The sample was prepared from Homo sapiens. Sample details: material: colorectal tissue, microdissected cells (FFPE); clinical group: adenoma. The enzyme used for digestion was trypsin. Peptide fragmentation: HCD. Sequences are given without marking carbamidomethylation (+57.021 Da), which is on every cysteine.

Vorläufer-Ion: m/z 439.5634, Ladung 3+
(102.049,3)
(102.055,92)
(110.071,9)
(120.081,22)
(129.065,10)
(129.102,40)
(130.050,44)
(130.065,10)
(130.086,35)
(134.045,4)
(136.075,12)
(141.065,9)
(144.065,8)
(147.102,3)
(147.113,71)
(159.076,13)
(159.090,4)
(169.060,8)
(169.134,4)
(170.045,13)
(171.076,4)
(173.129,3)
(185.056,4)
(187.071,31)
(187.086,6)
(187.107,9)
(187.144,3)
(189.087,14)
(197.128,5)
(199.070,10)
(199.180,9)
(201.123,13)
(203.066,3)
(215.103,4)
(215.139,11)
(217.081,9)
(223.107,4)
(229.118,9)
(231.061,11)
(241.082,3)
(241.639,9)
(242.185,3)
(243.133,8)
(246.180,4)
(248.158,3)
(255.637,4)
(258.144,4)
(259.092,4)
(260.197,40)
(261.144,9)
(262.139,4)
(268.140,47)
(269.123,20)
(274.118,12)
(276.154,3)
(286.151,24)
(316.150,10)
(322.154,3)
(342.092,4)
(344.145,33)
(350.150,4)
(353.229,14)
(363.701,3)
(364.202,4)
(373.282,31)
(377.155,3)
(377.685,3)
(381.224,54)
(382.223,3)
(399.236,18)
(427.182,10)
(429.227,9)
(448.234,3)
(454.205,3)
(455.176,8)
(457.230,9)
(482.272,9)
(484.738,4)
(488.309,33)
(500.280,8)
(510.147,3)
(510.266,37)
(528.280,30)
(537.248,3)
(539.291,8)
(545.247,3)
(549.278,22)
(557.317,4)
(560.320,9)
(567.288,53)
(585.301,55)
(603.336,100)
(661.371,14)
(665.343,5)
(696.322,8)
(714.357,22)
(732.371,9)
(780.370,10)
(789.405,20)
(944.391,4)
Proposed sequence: ERLEGEN[Deamidated]DLLK
How sure: 99%
Modified residues: deamidation on N7 | Calculated mass: 1315.6620 Da | Explained intensity: 66% | Protein: Calcium-binding and coiled-coil domain-containing protein 2 (CALCOCO2, Q13137) | Location: 329-339 | Protein's organism: Homo sapiens | Precursor neutral mass: 1315.668 Da | Residues whose order the peaks leave open: E1-R2
Fragment annotation:
102.055,a1
129.102,y1-H2O
130.086,y1-NH3
147.113,y1
159.076,int EG-CO
169.060,int EG-H2O
187.071,int EG
187.144,y3^2+
201.123,int DL-CO
203.066,int N[Deamidated]D-CO
215.139,int LE-CO
229.118,int DL
231.061,int N[Deamidated]D
242.185,y2-H2O
243.133,int LE
255.637,b4-H2O^2+
260.197,y2
268.140,b2-H2O
269.123,b2-NH3
286.151,b2
344.145,int N[Deamidated]DL
373.282,y3
381.224,b3-H2O
399.236,b3
457.230,int N[Deamidated]DLL
488.309,y4
500.280,a4
510.266,b4-H2O
528.280,b4
567.288,b5-H2O
585.301,b5
603.336,y5
732.371,y6
789.405,y7
944.391,b8